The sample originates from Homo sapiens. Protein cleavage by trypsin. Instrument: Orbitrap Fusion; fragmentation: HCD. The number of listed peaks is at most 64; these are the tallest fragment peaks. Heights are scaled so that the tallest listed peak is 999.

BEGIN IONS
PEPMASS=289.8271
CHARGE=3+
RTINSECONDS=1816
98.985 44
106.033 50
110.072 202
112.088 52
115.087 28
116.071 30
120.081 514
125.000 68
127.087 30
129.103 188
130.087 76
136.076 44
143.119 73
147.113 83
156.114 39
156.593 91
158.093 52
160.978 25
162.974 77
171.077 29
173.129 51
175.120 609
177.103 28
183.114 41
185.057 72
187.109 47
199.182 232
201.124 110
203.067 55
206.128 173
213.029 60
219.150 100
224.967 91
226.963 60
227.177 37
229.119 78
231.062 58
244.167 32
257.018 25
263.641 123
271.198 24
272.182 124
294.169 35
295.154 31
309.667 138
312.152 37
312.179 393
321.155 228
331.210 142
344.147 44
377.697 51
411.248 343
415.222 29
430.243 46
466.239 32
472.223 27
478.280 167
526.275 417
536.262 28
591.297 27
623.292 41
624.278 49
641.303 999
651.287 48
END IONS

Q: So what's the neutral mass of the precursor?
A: Mass (neutral) 866.459 Da, computed as (m/z − 1.00728) × 3.

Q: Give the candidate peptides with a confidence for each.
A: LIDDVHR
Confidence: 0.99

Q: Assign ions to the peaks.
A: 110.07: imm(H), 112.09: imm(R-NH3), 156.59: y2++, 158.09: y1-NH3, 175.12: y1, 199.18: a2, 201.12: internal-ID-CO, 203.07: internal-DD-CO, 206.13: y3++, 227.18: b2, 229.12: internal-ID, 231.06: internal-DD, 263.64: y4++, 294.17: y2-H2O, 295.15: y2-NH3, 312.15: y5-H2O++, 312.18: y2, 321.16: y5++, 344.15: internal-IDD, 377.70: y6++, 411.25: y3, 526.28: y4, 623.29: y5-H2O, 624.28: y5-NH3, 641.30: y5